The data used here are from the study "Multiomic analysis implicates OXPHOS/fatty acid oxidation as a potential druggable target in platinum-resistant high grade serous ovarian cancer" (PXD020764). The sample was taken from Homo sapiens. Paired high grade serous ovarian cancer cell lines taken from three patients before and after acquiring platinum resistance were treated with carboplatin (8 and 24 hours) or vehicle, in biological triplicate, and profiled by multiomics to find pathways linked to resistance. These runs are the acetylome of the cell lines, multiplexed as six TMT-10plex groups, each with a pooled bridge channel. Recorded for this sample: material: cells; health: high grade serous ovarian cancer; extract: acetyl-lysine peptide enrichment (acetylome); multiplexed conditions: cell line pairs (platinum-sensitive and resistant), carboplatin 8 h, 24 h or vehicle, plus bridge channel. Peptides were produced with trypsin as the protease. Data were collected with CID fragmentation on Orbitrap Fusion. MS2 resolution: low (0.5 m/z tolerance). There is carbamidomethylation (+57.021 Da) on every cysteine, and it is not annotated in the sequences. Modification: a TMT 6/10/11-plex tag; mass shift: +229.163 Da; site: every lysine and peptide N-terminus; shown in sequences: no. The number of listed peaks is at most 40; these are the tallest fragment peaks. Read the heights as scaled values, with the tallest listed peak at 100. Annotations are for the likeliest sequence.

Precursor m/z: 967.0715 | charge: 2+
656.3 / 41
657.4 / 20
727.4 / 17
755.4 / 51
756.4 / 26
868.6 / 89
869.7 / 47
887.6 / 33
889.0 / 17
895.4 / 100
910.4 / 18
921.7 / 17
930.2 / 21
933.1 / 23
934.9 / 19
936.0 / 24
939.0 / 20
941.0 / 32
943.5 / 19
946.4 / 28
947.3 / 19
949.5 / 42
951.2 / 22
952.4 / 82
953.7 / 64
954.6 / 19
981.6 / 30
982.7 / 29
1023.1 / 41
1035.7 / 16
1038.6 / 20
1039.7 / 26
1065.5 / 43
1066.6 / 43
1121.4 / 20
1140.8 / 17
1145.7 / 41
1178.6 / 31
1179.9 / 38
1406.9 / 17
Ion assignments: 656.3 (b4), 657.4 (b4 13C), 727.4 (a5), 755.4 (b5), 756.4 (b5 13C), 868.6 (b6), 869.7 (b6 13C), 895.4 (y6), 952.4 (y7), 981.6 (b7), 1038.6 (b8), 1065.5 (y8), 1178.6 (y9)
Peptide matches:
1. GQIQVILGPMFSGK (prob. 90%)
Chemical formula: C83[13C]8H151N19[15N]2O22S
Calculated monoisotopic mass: 1932.1272 Da
Intensity explained: 45%
Bond coverage: 5 of 13
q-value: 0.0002
Stretches of unproven order: G1-Q4, P9-K14